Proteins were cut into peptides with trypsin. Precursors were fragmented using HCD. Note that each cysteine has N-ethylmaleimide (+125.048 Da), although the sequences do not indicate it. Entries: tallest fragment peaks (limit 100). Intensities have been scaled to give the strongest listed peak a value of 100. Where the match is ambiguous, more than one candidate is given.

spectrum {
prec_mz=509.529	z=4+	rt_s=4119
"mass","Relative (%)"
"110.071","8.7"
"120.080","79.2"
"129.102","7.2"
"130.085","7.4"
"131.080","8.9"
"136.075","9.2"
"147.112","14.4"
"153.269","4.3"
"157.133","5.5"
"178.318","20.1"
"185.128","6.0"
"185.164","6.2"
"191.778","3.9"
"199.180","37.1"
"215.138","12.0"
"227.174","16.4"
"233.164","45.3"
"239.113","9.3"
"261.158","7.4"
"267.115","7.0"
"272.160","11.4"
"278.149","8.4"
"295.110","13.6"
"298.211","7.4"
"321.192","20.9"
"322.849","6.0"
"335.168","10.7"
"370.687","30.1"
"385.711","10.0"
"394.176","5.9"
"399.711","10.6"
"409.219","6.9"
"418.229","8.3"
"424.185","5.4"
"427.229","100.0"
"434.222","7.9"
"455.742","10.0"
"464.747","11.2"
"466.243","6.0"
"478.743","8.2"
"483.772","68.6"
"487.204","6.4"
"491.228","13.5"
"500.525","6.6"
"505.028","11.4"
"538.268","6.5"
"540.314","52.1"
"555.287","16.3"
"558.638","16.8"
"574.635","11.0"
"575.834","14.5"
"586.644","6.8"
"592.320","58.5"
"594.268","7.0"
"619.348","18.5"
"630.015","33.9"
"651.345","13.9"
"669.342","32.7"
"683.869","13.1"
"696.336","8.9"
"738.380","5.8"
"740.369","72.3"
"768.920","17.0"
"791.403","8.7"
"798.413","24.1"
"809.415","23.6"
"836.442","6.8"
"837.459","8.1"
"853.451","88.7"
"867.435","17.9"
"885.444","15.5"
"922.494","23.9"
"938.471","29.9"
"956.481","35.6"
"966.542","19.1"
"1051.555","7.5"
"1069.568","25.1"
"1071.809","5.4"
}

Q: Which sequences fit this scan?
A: FLTHGLESALILANHAAEK
Est. probability: 0.99

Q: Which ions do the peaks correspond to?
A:
427.229	y(8)^2+
853.451	y(8)
120.080	immonium F
740.369	y(7)
483.772	y(9)^2+
592.320	y(17)^3+
540.314	y(10)^2+
233.164	a(2)
199.180	int LI-CO
956.481	b(9)
630.015	y(18)^3+
370.687	y(7)^2+
938.471	b(9)-H2O
1069.568	b(10)
798.413	b(7)
966.542	y(9)
619.348	y(12)^2+
867.435	b(8)-H2O
768.920	y(15)^2+
558.638	y(16)^3+
227.174	int LI
555.287	y(5)
885.444	b(8)
575.834	y(11)^2+
147.112	y(1)
683.869	y(13)^2+
215.138	int LT
505.028	parent-H2O^4+
272.160	int SAL
335.168	y(6)^2+
399.711	b(7)^2+
239.113	int TH
110.071	immonium H
278.149	y(5)^2+
418.229	y(4)
478.743	b(9)^2+
837.459	y(16)^2+
434.222	b(8)-H2O^2+
1051.555	b(10)-H2O
130.085	y(1)-NH3
261.158	b(2)
298.211	int ALI
129.102	y(1)-H2O
409.219	int LTHG
322.849	y(9)^3+
185.128	int AL
157.133	int AL-CO

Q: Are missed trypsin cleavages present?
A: The peptide contains none.

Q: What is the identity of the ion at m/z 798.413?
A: The peak at m/z 798.413 is b(7): the first 7 residues (FLTHGLE), charge 1+.

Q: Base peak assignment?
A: m/z 427.229 is due to y(8)^2+, that is, the last 8 residues (LANHAAEK), charge 2+.